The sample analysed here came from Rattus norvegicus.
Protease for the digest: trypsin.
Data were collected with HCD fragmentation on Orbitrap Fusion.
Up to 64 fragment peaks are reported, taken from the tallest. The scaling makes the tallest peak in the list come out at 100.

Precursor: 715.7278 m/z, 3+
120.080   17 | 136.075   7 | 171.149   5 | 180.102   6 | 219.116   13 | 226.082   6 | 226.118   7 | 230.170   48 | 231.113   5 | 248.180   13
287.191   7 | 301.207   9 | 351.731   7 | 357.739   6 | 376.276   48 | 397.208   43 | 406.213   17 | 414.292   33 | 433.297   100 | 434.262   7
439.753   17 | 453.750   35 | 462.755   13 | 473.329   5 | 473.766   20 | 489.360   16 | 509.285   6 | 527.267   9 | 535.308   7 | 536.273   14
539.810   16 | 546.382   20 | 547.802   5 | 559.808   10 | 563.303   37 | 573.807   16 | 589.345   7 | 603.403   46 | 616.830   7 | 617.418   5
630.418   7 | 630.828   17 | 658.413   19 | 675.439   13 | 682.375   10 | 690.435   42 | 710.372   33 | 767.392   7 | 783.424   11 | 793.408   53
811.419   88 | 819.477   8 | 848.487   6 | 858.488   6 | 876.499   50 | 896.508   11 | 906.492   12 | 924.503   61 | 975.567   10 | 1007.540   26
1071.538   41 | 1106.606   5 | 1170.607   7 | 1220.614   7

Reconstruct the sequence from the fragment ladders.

The 3+ precursor at m/z 715.7278 corresponds to a neutral mass of 2144.162 Da.

The y ladder begins at 19.018 (water plus a proton) and is read from the C-terminus:
y1 376.276: +357.258 = K(+229.16)
y2 433.297: +57.021 = G
y3 546.382: +113.085 = L/I
y4 603.403: +57.021 = G
y5 690.435: +87.032 = S
y6 819.477: +129.042 = E
y7 876.499: +57.022 = G
y8 975.567: +99.068 = V
Gap from the last y ion to MH+: 1169.60 = a gap, not read here

The b series is read from the N-terminus and starts from a proton (1.007):
b1 287.191: +286.184 = G with the terminal +229.16
b2 434.262: +147.071 = F
b3 563.303: +129.041 = E
b4 710.372: +147.069 = F
b5 811.419: +101.047 = T
b6 924.503: +113.084 = L/I
b7 1071.538: +147.035 = M(+15.99)
b8 1170.607: +99.069 = V

With a calculated mass of 2144.159 Da, [TMT6plex]-GFEFTLM[Oxidation]VVGESGLGK[TMT6plex] is the matched peptide. These steps cannot tell L from I.

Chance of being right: 0.99
Annotation: 376.276 = y1; 433.297 = y2; 546.382 = y3; 603.403 = y4; 690.435 = y5; 819.477 = y6; 876.499 = y7; 975.567 = y8; 287.191 = b1; 434.262 = b2; 563.303 = b3; 710.372 = b4; 811.419 = b5; 924.503 = b6; 1071.538 = b7; 1170.607 = b8; 858.488 = y7-H2O; 783.424 = y13-NH3++; 793.408 = b5-H2O; 906.492 = b6-H2O; 1007.540 = b7-CH4SO; 1106.606 = b8-CH4SO; 535.308 = a3; 682.375 = a4; 896.508 = a6; 120.080 = imm F; 230.170 = intact tag